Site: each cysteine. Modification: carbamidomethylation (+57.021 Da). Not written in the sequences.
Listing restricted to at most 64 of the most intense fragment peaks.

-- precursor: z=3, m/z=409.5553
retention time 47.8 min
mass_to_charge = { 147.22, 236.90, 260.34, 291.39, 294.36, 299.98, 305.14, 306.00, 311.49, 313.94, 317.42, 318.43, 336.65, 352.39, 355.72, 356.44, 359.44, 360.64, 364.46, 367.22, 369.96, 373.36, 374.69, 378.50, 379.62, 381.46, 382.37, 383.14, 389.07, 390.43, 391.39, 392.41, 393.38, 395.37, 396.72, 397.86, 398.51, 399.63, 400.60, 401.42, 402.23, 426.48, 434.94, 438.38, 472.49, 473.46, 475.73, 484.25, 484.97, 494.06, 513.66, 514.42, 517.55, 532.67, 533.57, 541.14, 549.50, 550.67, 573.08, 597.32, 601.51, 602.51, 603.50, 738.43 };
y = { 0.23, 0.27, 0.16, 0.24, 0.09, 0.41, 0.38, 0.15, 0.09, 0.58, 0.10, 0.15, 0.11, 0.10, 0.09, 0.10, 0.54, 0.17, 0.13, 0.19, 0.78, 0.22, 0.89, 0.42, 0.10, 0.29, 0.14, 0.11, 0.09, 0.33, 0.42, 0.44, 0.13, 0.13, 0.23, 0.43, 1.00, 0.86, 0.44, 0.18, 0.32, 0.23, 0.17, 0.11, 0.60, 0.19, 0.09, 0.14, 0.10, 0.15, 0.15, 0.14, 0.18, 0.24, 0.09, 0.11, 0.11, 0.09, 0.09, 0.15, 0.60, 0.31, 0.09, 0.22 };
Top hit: unassigned
Observed mass: 1225.644 Da

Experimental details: Sample source (organism): Homo sapiens. Conditions of this sample: material: carotid atherosclerotic plaque tissue; clinical group: carotid atherosclerosis; method: SDS-PAGE in-gel tryptic digest, label-free LC-MS/MS; fraction: gel band 1. The protein sample was treated with trypsin for digestion. The peptide ions were fragmented by CID. Fragment masses are of low resolution, good to about 0.5 m/z.